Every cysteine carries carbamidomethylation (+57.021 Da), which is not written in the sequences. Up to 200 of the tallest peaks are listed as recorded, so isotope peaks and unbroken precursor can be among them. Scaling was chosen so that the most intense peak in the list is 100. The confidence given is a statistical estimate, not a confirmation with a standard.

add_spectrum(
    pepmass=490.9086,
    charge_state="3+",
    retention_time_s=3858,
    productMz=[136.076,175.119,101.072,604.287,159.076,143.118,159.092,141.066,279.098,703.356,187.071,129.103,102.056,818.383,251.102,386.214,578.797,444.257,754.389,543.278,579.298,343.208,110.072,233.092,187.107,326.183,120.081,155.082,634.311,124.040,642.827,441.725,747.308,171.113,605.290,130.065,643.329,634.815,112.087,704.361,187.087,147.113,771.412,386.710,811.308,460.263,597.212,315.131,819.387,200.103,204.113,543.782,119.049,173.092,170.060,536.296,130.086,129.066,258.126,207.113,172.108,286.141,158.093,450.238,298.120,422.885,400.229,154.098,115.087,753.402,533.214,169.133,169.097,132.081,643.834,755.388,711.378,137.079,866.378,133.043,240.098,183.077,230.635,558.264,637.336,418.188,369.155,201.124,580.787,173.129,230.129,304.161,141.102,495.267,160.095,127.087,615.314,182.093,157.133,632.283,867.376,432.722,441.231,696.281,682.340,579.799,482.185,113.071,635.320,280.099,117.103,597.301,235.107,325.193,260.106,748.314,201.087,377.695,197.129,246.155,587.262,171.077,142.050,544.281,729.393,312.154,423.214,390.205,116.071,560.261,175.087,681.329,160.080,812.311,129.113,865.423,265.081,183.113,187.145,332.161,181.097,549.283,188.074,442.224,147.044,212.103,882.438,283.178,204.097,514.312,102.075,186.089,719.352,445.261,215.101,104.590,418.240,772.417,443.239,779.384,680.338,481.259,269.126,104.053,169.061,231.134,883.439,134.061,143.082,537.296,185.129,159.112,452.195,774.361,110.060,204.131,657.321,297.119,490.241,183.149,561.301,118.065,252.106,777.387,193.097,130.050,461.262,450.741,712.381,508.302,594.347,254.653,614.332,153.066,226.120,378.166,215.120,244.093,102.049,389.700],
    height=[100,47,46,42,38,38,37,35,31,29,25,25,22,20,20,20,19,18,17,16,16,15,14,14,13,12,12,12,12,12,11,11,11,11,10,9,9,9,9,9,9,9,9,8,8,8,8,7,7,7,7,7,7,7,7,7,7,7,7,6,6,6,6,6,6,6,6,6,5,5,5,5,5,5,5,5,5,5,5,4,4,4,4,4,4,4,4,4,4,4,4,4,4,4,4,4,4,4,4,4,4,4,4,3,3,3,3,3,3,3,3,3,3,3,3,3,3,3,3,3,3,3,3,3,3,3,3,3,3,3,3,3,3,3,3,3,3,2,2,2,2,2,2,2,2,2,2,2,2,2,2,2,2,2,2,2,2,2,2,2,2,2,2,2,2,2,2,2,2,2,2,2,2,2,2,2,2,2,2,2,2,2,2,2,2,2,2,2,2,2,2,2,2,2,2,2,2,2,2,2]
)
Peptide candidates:
1. GEQAWQPVDRER: 99%
Modified residues: none
Calculated monoisotopic mass: 1469.7011 Da
Precursor mass error: +1.9 ppm
Explained intensity: 32%
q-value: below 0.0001
Protein: Dihydroxy-acid dehydratase 1 (ilvD1, Q7WQA2)
Protein's organism: Bordetella bronchiseptica
Precursor neutral mass: 1469.704 Da
Stretches of unproven order: G1-E2, P7-D9
Fragment matches:
175.12 → y1
304.16 → y2
460.26 → y3
230.64 → y3++
771.41 → y6
450.24 → y7++
543.28 → y8++
578.80 → y9++
642.83 → y10++
187.07 → b2
315.13 → b3
158.09 → y1-NH3
443.24 → y3-NH3
558.26 → y4-NH3
753.40 → y6-H2O
754.39 → y6-NH3
377.70 → y6-NH3++
882.44 → y7-NH3
441.23 → y7-H2O++
441.73 → y7-NH3++
634.31 → y10-NH3++
169.06 → b2-H2O
297.12 → b3-H2O
159.08 → a2
312.15 → internal PVD
597.30 → internal PVDRE
101.07 → imm(Q)
102.06 → imm(E)
112.09 → imm(R-NH3)
129.11 → imm(R)
159.09 → imm(W)
102.08 → imm(Q) M+1
160.08 → a2 M+1
160.10 → imm(W) M+1
231.13 → y3++ M+1
442.22 → y7-NH3++ M+1
450.74 → y7++ M+1
543.78 → y8++ M+1
544.28 → y8++ M+2
579.30 → y9++ M+1
579.80 → y9++ M+2
634.82 → y10-NH3++ M+1
635.32 → y10-NH3++ M+2
643.33 → y10++ M+1
643.83 → y10++ M+2
755.39 → y6-NH3 M+1
772.42 → y6 M+1
883.44 → y7-NH3 M+1
Likely co-fragmented peptide: YDVCTPAR/2 at m/z 491.23, with y2 246.16, b2 279.10, y3 343.21, b3 378.17, y4 444.26, y5 604.29, y6 703.36, y7 818.38

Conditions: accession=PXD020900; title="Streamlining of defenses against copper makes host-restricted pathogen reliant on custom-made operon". Organism: Bordetella bronchiseptica. Experimental condition: material: cells; medium: Stainer-Scholte medium. Digest: trypsin. Instrument = Q Exactive.